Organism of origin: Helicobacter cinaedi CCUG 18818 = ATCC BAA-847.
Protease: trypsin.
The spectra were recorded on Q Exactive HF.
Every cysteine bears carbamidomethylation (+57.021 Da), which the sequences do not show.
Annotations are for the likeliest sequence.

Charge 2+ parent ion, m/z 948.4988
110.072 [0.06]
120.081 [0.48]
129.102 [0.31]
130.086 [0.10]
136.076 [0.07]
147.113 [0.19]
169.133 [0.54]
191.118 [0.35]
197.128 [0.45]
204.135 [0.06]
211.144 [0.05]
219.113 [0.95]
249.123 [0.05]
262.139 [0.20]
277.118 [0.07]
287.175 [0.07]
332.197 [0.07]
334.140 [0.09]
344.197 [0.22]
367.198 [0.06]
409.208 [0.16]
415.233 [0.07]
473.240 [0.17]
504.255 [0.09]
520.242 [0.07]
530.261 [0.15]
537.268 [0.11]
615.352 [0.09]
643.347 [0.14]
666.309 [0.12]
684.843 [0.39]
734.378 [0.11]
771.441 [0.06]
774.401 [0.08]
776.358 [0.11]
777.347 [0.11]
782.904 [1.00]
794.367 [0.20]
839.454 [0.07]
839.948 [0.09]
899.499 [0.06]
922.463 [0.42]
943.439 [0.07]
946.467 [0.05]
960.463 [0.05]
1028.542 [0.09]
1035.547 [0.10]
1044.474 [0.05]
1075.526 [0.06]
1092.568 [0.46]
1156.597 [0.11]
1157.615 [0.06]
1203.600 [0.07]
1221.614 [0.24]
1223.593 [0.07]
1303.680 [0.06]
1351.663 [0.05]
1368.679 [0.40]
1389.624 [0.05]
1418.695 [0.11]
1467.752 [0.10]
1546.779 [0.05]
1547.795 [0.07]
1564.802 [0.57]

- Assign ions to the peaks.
  782.904 is y13^2 | 219.113 is b2 | 1564.802 is y13 | 169.133 is internal PV-28 | 120.081 is imm(F) | 1092.568 is y9 | 197.128 is internal PV | 922.463 is y7 | 1368.679 is y11 | 684.843 is y11^2 | 191.118 is a2 | 129.102 is y1-18 | 1221.614 is y10 | 344.197 is internal PVF | 262.139 is y2 | 794.367 is y6 | 147.113 is y1 | 473.240 is internal PVFE | 409.208 is y3 | 530.261 is internal PVFEG | 643.347 is internal PVFEGI | 666.309 is y5 | 776.358 is y6-18 | 537.268 is y4 | 777.347 is y6-17 | 734.378 is y12^2 | 1467.752 is y12 | 130.086 is y1-17 | 1035.547 is y8 | 839.948 is y14^2 iso1 | 334.140 is internal FEG | 332.197 is b3 | 277.118 is internal FE | 1203.600 is y10-18 | 520.242 is y4-17 | 1547.795 is y13-18 iso1 | 839.454 is y14^2 | 1351.663 is y11-17 | 249.123 is internal FE-28 | 1546.779 is y13-18 | 211.144 is internal IP

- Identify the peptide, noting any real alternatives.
  FAIPVFEGIKQEQFDK - 99%